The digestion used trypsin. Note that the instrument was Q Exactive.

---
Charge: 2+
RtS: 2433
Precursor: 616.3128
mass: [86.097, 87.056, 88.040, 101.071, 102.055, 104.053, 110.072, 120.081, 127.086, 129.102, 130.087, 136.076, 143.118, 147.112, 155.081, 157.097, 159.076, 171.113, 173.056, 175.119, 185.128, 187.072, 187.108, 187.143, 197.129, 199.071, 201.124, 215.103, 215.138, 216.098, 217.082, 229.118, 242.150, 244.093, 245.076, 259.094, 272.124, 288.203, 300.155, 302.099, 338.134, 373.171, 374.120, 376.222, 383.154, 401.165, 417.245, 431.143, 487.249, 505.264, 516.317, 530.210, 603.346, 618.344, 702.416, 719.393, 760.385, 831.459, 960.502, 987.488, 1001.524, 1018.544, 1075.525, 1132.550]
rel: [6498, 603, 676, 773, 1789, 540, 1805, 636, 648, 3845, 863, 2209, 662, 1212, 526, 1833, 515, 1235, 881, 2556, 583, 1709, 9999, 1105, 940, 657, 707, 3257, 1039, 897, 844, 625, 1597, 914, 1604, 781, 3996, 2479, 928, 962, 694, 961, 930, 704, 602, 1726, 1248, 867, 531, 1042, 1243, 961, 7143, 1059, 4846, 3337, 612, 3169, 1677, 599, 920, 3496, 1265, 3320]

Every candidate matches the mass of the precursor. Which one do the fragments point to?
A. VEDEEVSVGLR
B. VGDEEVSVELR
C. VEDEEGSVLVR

B, peptide VGDEEVSVELR.

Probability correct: 99%
Fragment matches: 86.097 (Imm-L/I), 88.040 (Imm-D), 102.055 (Imm-E), 129.102 (a2), 157.097 (b2), 173.056 (internal GD), 175.119 (y1), 187.108 (internal VS), 201.124 (internal EV-CO), 217.082 (internal DE-CO), 229.118 (internal EV), 245.076 (internal DE), 259.094 (internal EE), 272.124 (b3), 288.203 (y2), 302.099 (internal GDE), 373.171 (a4), 374.120 (internal DEE), 383.154 (b4-H2O), 401.165 (b4), 417.245 (y3), 431.143 (internal GDEE), 516.317 (y4), 530.210 (b5), 603.346 (y5), 702.416 (y6), 831.459 (y7), 960.502 (y8), 1075.525 (y9), 1132.550 (y10)
Further peaks fit a co-eluting peptide: DVGEITLEQTK, charge 2, m/z 616.82; its peaks: 147.112 (y1), 215.103 (b2), 376.222 (y3), 505.264 (y4), 618.344 (y5), 719.393 (y6), 1018.544 (y9)